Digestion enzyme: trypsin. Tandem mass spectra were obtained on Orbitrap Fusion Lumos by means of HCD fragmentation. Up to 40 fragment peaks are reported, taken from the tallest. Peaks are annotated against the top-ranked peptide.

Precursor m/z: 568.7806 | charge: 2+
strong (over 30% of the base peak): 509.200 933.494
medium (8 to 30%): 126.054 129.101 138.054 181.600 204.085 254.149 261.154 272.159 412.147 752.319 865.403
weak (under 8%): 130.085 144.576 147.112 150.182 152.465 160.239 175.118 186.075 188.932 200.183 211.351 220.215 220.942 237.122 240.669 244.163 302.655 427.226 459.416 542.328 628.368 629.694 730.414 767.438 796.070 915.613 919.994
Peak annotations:
y1 +K	147.112
y2 +N	261.154
y3 +C[Trioxidation]	412.147
y4 +P	509.200
y6 +KD	752.319
y7 +I	865.403
b3 +GTL	272.159
b6 +IKD	628.368
y1-18	129.101
y1-17	130.085
b3-18	254.149
a3	244.163
Call: GTLIKDPC[Trioxidation]NK, probable, 90%
Mods: trioxidation on C8
Theoretical neutral mass: 1135.5543 Da
Precursor error: -6.7 ppm
Backbone bonds with an ion: 6 of 9
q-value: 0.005
Order not fixed by the main ion series: G1-L3, K5-D6